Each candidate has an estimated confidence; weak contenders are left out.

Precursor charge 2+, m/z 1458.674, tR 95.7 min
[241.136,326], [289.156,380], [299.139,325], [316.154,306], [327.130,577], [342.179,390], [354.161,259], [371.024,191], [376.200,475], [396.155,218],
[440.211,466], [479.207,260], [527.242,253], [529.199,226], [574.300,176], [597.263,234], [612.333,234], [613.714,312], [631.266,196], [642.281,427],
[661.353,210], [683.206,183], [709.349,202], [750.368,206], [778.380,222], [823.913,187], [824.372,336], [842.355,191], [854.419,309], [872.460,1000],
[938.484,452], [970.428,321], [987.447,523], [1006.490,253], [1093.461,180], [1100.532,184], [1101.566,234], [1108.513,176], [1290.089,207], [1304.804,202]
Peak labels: 872.460 [y8]; 327.130 [b2]; 987.447 [b8-H2O]; 376.200 [y3]; 440.211 [b3]; 642.281 [b5]; 824.372 [b7-H2O]; 299.139 [a2]; 316.154 [internal IDS]
Sequence: YYIDSLSYTVDAFDYDLPTGQISNR, 0.30; alternatively another sequence or form, 0.70
Neutral mass: 2915.333 Da

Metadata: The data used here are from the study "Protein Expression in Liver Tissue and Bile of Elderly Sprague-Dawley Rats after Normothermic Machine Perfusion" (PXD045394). The analysed material came from Rattus norvegicus. Sample details: strain: Sprague-Dawley; material: liver tissue. For digestion, trypsin was used. What were the spectra measured on? impact II.